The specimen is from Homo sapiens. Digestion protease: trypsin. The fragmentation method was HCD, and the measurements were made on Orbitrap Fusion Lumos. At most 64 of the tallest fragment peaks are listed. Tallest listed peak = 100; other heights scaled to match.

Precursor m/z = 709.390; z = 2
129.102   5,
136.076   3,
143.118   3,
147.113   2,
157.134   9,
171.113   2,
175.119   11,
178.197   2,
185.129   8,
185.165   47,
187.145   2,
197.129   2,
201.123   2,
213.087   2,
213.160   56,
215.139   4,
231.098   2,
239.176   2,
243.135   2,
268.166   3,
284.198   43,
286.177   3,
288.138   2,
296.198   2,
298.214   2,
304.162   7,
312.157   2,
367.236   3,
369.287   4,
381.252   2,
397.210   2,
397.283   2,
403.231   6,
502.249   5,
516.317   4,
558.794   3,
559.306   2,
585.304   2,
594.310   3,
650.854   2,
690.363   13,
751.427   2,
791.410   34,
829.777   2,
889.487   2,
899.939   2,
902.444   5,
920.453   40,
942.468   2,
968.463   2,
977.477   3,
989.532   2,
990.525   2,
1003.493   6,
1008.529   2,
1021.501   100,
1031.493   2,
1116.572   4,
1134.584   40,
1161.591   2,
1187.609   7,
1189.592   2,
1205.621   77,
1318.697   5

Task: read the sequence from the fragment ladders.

Taking the precursor at m/z 709.390 with its charge of 2+, we get a neutral mass of 1416.765 Da.

For the y series, read from the C-terminus and start from water plus a proton (19.018):
y1 175.119: +156.101 = R
y2 304.162: +129.043 = E
y3 403.231: +99.069 = V
y4 516.317: +113.086 = L/I
y ion 690.363: +174.046 = a gap consistent with S + S
y ion 791.410: +101.047 = T
y ion 920.453: +129.043 = E
y ion 1021.501: +101.048 = T
y ion 1134.584: +113.083 = L/I
y ion 1205.621: +71.037 = A
y ion 1318.697: +113.076 = L/I
Whole peptide (MH+) minus the last y ion: 99.08 = V

b series, reading in from the N-terminus, initial value a proton (1.007):
b2 213.160: +212.153 = possibly L/I + V (order not shown)
b3 284.198: +71.038 = A
b4 397.283: +113.085 = L/I

Combined: VLALTET[gap 174.046]LVER. These steps give only the mass of each gap. Any L could be I.

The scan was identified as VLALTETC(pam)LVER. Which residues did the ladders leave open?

- C(pam): calculated 174.046, observed 174.046
Total: 1416.765 Da calculated, 1416.765 Da from the precursor.

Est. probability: 0.90
Marked peaks: 1021.501: y8 | 1205.621: y10 | 213.160: b2 | 185.165: a2 | 284.198: b3 | 920.453: y7 | 1134.584: y9 | 791.410: y6 | 690.363: y5 | 175.119: y1 | 157.134: internal LA-CO | 185.129: internal LA | 304.162: y2 | 1187.609: y10-H2O | 1003.493: y8-H2O | 403.231: y3 | 1318.697: y11 | 502.249: y8-H2O++ | 902.444: y7-H2O | 516.317: y4 | 1116.572: y9-H2O | 215.139: internal LT | 369.287: a4 | 268.166: internal ALT-H2O | 594.310: y10-H2O++ | 558.794: y9-H2O++ | 286.177: internal ALT | 231.098: internal TE | 197.129: internal LT-H2O | 187.145: internal LT-CO | 397.283: b4 | 298.214: internal LAL | 213.087: internal TE-H2O | 288.138: internal C(pam)L | 650.854: y11-H2O++